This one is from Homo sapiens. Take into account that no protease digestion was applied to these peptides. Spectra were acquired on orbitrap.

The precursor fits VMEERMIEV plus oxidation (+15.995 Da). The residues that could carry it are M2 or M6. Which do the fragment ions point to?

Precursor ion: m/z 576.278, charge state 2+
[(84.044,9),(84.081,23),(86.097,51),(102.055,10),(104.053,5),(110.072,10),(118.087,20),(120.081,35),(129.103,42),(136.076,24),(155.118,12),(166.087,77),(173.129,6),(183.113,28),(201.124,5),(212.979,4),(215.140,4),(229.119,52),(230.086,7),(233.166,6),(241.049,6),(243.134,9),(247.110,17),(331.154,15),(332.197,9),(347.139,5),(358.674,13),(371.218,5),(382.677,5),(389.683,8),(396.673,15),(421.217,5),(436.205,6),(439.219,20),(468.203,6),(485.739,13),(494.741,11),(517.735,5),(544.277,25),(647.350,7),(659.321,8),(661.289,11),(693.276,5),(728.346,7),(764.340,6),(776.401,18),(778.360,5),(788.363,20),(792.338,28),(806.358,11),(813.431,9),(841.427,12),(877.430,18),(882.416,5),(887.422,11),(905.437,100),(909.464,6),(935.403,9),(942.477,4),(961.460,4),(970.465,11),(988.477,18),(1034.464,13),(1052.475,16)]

The modified residue is M2: VM(+15.99)EERMIEV. Compatible with b2 at 247.110, b5^2+ at 331.154 and y6 at 776.401: M2. Not compatible: M6.

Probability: 99%
Peak annotations: [(84.044, "imm E-H2O"), (86.097, "imm L/I"), (102.055, "imm E"), (104.053, "imm M"), (118.087, "y1"), (183.113, "b2-CH4SO"), (229.119, "y2-H2O"), (247.110, "b2"), (331.154, "b5^2+"), (396.673, "b6^2+"), (517.735, "b8^2+"), (544.277, "precursor-CH4SO^2+"), (647.350, "y5"), (661.289, "b5"), (764.340, "a6"), (776.401, "y6"), (792.338, "b6"), (841.427, "b7-CH4SO"), (877.430, "a7"), (887.422, "b7-H2O"), (905.437, "b7"), (970.465, "b8-CH4SO"), (988.477, "y8-CH4SO"), (1034.464, "b8"), (1052.475, "y8")]